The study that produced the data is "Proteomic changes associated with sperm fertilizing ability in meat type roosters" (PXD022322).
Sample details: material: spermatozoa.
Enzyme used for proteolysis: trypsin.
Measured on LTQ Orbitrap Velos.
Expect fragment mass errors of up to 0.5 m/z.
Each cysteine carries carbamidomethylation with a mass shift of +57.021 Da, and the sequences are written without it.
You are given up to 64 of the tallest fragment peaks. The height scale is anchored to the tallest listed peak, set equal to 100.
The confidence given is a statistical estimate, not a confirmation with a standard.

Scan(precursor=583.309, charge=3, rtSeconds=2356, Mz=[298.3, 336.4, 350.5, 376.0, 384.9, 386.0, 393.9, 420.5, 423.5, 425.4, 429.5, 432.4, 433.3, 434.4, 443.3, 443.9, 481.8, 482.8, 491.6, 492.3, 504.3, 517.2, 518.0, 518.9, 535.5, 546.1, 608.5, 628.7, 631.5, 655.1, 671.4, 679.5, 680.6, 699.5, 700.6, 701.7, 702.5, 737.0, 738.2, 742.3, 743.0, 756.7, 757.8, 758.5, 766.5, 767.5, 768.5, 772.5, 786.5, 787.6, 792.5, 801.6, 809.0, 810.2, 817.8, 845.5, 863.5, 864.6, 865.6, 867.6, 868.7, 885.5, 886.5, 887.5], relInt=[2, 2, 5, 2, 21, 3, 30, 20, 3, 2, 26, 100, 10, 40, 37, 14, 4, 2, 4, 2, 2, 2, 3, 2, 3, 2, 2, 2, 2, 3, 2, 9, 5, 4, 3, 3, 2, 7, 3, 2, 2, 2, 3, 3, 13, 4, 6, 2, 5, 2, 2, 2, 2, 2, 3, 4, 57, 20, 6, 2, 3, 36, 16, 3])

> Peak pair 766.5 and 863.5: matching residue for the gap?
gap=97.0; residue=proline (P); residue mass=97.1

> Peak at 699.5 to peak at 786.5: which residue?
The peaks are 87.0 apart, matching serine (S) with residue mass 87.0.

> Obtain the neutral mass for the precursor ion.
Computed: 1746.905 Da. Method: (m/z − 1.00728) × 3.

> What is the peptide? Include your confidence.
IYRHESVPSANFLSK (almost certain)

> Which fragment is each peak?
y_5+ = 608.5; y_6+ = 679.5; y_7+ = 766.5; y_8+ = 863.5; y_8++ = 432.4; y_9++ = 481.8; b_5+ = 699.5; b_6+ = 786.5; b_6++ = 393.9; b_7+ = 885.5; b_7++ = 443.3; b_6-H2O++ = 384.9; b_7-H2O++ = 434.4; y_6+ iso1 = 680.6; y_7+ iso1 = 767.5; b_6+ iso1 = 787.6; y_8+ iso1 = 864.6; b_7+ iso1 = 886.5

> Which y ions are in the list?
y5, y6, y7, y8 and y9.